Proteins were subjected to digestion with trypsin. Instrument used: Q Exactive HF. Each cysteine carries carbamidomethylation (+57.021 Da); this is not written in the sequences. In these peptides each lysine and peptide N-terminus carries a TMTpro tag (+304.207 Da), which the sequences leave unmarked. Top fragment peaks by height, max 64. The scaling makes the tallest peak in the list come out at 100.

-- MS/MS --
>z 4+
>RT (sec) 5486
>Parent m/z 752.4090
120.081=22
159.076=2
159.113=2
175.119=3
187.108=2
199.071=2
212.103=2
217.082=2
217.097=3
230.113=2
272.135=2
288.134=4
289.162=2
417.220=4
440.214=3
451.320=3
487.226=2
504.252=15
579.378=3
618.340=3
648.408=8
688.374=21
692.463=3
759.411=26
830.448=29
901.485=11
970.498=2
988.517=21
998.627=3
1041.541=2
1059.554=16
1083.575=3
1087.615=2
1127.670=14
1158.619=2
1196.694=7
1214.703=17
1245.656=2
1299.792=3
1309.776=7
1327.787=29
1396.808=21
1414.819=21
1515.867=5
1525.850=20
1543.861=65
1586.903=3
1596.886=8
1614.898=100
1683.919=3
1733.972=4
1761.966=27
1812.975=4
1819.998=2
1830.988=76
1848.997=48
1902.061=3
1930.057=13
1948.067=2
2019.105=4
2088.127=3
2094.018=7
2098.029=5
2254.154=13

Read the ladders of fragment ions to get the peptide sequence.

The neutral mass of the precursor (m/z 752.4090, 4+) is 3005.607 Da.

With water plus a proton (19.018) as the starting point, the y ladder from the C-terminus reads:
y1 175.119: +156.101 = R
y2 289.162: +114.043 = N
y3 417.220: +128.058 = Q
y4 504.252: +87.032 = S
y6 688.374: +184.122 = a gap that could be A + L/I
y7 759.411: +71.037 = A
y8 830.448: +71.037 = A
y9 901.485: +71.037 = A
y10 988.517: +87.032 = S
y11 1059.554: +71.037 = A
y12 1158.619: +99.065 = V
y13 1245.656: +87.037 = S
From the final y ion to the full peptide (MH+): 1760.96 = a gap, not read here

The b series is read from the N-terminus and starts from a proton (1.007):
b 998.627: +997.620 = a gap, not read here
b 1127.670: +129.043 = E
b 1214.703: +87.033 = S
b 1327.787: +113.084 = L/I
b 1414.819: +87.032 = S
b 1543.861: +129.042 = E
b 1614.898: +71.037 = A
b 1761.966: +147.068 = F
b 1848.997: +87.031 = S
b 1948.067: +99.070 = V
b 2019.105: +71.038 = A

From these steps alone: (997.620 Da)ESLSEAFSVASAAA(184.122 Da)SQNR. Leu and Ile weigh the same, so both are written L.

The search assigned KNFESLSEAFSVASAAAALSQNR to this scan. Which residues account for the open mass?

The gap of 997.620 is (+304.21)-K(+304.21)NF, calculated 997.621.
The gap of 184.122 is AL, calculated 184.121.
The whole peptide comes to 3005.607 Da, against 3005.607 measured.

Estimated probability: 0.99
Peak assignments:
m/z 175.12: y(1)
m/z 289.16: y(2)
m/z 417.22: y(3)
m/z 504.25: y(4)
m/z 688.37: y(6)
m/z 759.41: y(7)
m/z 830.45: y(8)
m/z 901.49: y(9)
m/z 988.52: y(10)
m/z 1059.55: y(11)
m/z 1158.62: y(12)
m/z 1245.66: y(13)
m/z 998.63: b(3)
m/z 1127.67: b(4)
m/z 1214.70: b(5)
m/z 1327.79: b(6)
m/z 1414.82: b(7)
m/z 1543.86: b(8)
m/z 1614.90: b(9)
m/z 1761.97: b(10)
m/z 1849.00: b(11)
m/z 1948.07: b(12)
m/z 2019.11: b(13)
m/z 272.14: y(2)-17
m/z 487.23: y(4)-17
m/z 970.50: y(10)-18
m/z 1041.54: y(11)-18
m/z 1196.69: b(5)-18
m/z 1309.78: b(6)-18
m/z 1396.81: b(7)-18
m/z 1525.85: b(8)-18
m/z 1596.89: b(9)-18
m/z 1830.99: b(11)-18
m/z 1930.06: b(12)-18
m/z 2088.13: b(14)-18
m/z 1299.79: a(6)
m/z 1515.87: a(8)
m/z 1586.90: a(9)
m/z 1733.97: a(10)
m/z 159.08: AS internal
m/z 159.11: SV-28 internal
m/z 187.11: SV internal
m/z 199.07: ES-18 internal
m/z 212.10: ASA-18 internal
m/z 217.08: ES internal
m/z 230.11: ASA internal
m/z 120.08: immonium F